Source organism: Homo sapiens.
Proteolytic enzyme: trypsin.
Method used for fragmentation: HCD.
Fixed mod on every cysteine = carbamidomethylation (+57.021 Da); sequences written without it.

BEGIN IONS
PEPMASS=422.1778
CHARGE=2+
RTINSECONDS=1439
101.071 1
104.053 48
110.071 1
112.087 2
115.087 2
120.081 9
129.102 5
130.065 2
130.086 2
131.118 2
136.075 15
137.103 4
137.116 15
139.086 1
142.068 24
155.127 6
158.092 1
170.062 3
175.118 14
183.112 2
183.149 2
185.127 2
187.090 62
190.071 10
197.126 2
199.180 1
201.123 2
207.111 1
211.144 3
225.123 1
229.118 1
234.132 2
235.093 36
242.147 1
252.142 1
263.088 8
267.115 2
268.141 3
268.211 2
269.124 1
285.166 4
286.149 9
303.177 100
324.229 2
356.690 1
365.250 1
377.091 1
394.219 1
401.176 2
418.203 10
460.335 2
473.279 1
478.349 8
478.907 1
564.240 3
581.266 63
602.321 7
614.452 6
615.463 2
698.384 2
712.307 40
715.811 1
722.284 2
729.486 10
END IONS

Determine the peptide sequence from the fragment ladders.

The neutral mass is 842.341 Da for the 2+ precursor at m/z 422.1778.

y ions read from the C-terminal end; the starting point is water plus a proton (19.018):
y1 175.118: +156.100 = R
y2 303.177: +128.059 = Q
y3 418.203: +115.026 = D
y4 581.266: +163.063 = Y
y5 712.307: +131.041 = M
Final y -> MH+: 131.04 = M

The peptide MMYDQR is the match, with a theoretical mass of 842.341 Da.

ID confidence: 0.99
Matched peaks: y2 303.177, y4 581.266, M immonium 104.053, y5 712.307, a2 235.093, Y immonium 136.075, y1 175.118, y3 418.203, y2-NH3 286.149, b2 263.088, y2-H2O 285.166, y4-NH3 564.240, y3-NH3 401.176, R-NH3 immonium 112.087, y1-NH3 158.092, Q immonium 101.071